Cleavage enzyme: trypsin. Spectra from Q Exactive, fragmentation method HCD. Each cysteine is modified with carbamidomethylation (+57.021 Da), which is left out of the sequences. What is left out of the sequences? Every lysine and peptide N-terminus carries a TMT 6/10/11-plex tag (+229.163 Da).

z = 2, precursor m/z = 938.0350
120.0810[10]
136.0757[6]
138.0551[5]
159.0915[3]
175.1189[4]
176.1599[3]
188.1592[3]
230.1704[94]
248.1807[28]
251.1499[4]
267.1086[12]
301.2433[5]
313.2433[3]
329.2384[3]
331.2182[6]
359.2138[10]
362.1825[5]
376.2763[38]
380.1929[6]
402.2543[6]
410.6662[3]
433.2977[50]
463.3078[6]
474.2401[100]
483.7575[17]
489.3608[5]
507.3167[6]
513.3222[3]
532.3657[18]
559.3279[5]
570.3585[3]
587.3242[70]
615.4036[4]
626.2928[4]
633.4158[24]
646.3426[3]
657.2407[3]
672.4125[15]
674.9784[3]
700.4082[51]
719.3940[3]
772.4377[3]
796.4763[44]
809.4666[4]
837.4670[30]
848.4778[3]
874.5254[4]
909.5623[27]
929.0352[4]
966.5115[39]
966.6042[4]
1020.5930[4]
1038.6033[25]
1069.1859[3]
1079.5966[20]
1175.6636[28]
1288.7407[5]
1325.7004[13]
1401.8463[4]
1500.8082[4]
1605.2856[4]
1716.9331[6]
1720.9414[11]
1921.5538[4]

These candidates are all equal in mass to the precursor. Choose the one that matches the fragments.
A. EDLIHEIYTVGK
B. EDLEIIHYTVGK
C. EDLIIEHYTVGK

A

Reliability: high, 99%
Interpreted peaks: imm. Y = 136.0757 | tag ion = 230.1704 | internal IH = 251.1499 | internal HE = 267.1086 | a1 = 331.2182 | b1 = 359.2138 | internal IHE-H2O = 362.1825 | y1 = 376.2763 | internal IHE = 380.1929 | y2 = 433.2977 | b2 = 474.2401 | b6++ = 483.7575 | y3 = 532.3657 | a3 = 559.3279 | b3 = 587.3242 | y4-H2O = 615.4036 | y4 = 633.4158 | a4 = 672.4125 | b4 = 700.4082 | y5 = 796.4763 | b5 = 837.4670 | y6 = 909.5623 | precursor-H2O++ = 929.0352 | b6 = 966.5115 | y7-H2O = 1020.5930 | y7 = 1038.6033 | b7 = 1079.5966 | y8 = 1175.6636 | y9 = 1288.7407 | b9-H2O = 1325.7004